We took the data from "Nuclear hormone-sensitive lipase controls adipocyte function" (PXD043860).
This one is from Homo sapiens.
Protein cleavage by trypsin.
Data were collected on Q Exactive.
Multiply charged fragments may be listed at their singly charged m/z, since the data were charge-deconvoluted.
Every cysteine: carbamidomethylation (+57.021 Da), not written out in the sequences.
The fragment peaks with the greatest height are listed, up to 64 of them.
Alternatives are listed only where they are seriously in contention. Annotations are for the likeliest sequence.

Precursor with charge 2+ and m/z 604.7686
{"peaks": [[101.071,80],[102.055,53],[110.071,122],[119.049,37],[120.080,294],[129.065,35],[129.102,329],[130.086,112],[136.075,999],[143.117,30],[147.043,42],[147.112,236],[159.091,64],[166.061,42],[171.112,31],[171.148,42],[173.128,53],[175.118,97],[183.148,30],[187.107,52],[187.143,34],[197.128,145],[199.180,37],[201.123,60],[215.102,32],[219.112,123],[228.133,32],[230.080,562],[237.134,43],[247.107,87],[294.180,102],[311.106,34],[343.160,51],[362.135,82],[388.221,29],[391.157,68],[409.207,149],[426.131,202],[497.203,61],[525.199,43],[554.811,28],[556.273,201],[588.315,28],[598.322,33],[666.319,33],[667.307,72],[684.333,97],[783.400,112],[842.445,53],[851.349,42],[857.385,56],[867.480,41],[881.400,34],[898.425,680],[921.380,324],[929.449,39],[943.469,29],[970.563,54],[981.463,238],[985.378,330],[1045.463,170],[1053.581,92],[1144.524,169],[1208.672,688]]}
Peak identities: y1 147.112, y2 294.180, y3 409.207, y4 556.273, y5 684.333, y6 783.400, y7 898.425, y8 1045.463, b2 311.106, b3 426.131, b4 525.199, y1-H2O 129.102, y1-NH3 130.086, y5-H2O 666.319, y5-NH3 667.307, y7-NH3 881.400, y8-CH4SO 981.463, b2-CH4SO 247.107, b3-CH4SO 362.135, b7-CH4SO 851.349, a4 497.203, internal DV-CO 187.107, internal DV 215.102, internal VQ 228.133, internal DVQ 343.160, internal QFD 391.157, immonium Q 101.071, immonium F 120.080, immonium Y 136.075
Leading candidate: YM(+15.99)DVQFDFK [0.99]
Elemental formula: C56H77N11O17S; Theoretical neutral mass: 1207.5220 Da; Intensity explained: 56%; Bonds covered: 8 of 8; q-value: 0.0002; Protein match: Unconventional myosin-Ic (MYO1C, O00159); Position in protein: 201-209; Observed mass: 1207.523 Da; Order taken from the database: none